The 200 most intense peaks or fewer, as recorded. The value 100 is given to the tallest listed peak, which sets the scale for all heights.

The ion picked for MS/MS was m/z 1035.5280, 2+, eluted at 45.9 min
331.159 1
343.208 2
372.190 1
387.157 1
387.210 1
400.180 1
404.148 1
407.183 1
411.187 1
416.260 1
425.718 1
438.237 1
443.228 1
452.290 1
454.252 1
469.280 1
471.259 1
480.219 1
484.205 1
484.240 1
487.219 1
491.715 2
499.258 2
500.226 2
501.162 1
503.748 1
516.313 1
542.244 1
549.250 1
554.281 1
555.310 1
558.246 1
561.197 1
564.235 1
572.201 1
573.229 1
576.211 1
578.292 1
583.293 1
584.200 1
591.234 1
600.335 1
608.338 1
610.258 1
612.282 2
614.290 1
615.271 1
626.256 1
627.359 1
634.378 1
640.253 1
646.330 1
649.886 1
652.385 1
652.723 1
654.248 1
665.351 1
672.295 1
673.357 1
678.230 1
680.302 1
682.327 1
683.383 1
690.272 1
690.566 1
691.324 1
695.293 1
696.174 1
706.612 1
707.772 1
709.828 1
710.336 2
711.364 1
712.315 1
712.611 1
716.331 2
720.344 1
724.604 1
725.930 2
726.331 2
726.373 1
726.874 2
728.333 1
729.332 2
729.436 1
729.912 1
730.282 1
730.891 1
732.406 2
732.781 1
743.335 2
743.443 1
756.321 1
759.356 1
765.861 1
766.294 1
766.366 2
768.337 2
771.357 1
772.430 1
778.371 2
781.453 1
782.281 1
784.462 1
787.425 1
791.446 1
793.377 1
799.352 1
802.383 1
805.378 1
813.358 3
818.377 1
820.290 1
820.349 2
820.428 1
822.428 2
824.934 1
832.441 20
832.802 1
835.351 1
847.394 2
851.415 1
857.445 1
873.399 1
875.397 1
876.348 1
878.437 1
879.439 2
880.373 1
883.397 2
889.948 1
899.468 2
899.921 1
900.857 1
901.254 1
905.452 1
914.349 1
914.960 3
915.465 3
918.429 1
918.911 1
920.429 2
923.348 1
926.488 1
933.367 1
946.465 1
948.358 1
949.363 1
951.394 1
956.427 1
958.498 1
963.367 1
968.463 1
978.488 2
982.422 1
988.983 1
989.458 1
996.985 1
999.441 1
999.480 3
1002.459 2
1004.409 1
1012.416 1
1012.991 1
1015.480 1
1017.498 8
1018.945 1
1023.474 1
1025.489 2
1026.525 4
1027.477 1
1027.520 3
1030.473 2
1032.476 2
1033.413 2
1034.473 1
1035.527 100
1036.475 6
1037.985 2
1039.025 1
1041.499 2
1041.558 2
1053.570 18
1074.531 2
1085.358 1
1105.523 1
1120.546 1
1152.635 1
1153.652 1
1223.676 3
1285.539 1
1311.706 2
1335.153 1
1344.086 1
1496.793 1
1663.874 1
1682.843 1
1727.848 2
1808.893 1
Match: QLFGEGGASAVPVTEVGQPAR
Est. probability: 0.90
Modified residues: none
Molecular formula: C90H144N26O30
Calculated monoisotopic mass: 2069.0542 Da
Precursor mass error: -6.1 ppm
Matched intensity: 43%
Bond coverage: 7 of 20
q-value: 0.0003
Source protein: Sorting nexin 2A (SNX2A, Q8L5Z7)
Residues: 299-319
Measured neutral mass: 2069.041 Da
Labelled peaks:
343.21 y3
372.19 b3-17
614.29 b6-18
615.27 b6-17
627.36 y6
672.30 b7-17
711.36 y15-17^2+
743.34 b8-17
847.39 b9
857.45 y8
914.96 y19^2+
915.47 y19^2+ isotope
918.43 b10
999.48 b11-18
1017.50 b11
1026.53 p-18^2+
1035.53 p^2+
1053.57 y10
1152.64 y11
1223.68 y12
1727.85 b18

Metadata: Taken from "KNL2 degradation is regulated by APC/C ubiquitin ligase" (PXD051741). Derived from Arabidopsis thaliana. The sample: extract: IgG bead affinity purification, in-gel tryptic digest. Peptides were produced with trypsin as the protease. What were the spectra measured on? maXis.